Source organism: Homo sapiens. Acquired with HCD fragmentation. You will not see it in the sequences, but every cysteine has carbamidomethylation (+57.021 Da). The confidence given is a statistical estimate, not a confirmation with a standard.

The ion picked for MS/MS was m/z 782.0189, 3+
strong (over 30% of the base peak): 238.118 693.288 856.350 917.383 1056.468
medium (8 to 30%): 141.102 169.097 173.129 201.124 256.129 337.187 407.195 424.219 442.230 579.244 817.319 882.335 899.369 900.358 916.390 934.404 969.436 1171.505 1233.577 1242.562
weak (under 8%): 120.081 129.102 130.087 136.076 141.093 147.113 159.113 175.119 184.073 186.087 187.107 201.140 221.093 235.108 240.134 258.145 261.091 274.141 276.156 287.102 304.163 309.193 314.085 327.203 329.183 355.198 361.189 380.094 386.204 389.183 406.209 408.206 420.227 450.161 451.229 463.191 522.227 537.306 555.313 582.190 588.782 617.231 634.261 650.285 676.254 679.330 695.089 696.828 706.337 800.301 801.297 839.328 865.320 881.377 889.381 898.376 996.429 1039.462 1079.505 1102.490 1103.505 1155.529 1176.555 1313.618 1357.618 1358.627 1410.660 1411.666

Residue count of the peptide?
Number of residues: 23.

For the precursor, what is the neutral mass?
Neutral mass: 2343.035 Da; formula: (m/z − 1.00728) × 3.

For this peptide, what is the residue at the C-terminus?
Lysine (K).

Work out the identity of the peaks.
856.35 is y7 | 1056.47 is y9 | 238.12 is internal PAS-H2O | 693.29 is y6 | 917.38 is b10-NH3 | 969.44 is y8 | 916.39 is b10-H2O | 256.13 is internal PAS | 934.40 is b10 | 579.24 is y5 | 169.10 is internal PA | 173.13 is internal SI-CO | 407.20 is y3 | 141.10 is internal PA-CO | 442.23 is internal PASVS | 817.32 is b9-H2O | 1242.56 is y11 | 1171.51 is b13-H2O | 201.12 is internal SI | 147.11 is y1 | 1155.53 is y10 | 355.20 is internal SVPA | 389.18 is y3-H2O | 136.08 is immonium Y | 1358.63 is b15-H2O M+1 | 159.11 is internal SV-CO | 187.11 is internal SV | 1357.62 is b15-H2O | 839.33 is y7-NH3 | 120.08 is immonium F | 129.10 is y1-H2O | 676.25 is y6-NH3 | 1102.49 is b12 | 276.16 is y2 | 274.14 is internal SVS | 1313.62 is y12 | 463.19 is b4 | 522.23 is y4 | 258.15 is y2-H2O | 617.23 is b6-NH3 | 696.83 is y13-H2O++ | 634.26 is b6 | 1410.66 is y13 | 130.09 is y1-NH3 | 555.31 is internal PASVSI | 450.16 is internal YNGD | 261.09 is internal ME | 235.11 is b2

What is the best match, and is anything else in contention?
FSNNGNGGSVPASVSIYNGDMEK (confident)

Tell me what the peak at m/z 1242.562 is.
What appears at m/z 1242.562 is y11, namely the last 11 residues (SVSIYNGDMEK), charge 1+.

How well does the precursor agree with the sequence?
-3.8 ppm, based on a calculated m/z of 782.0219.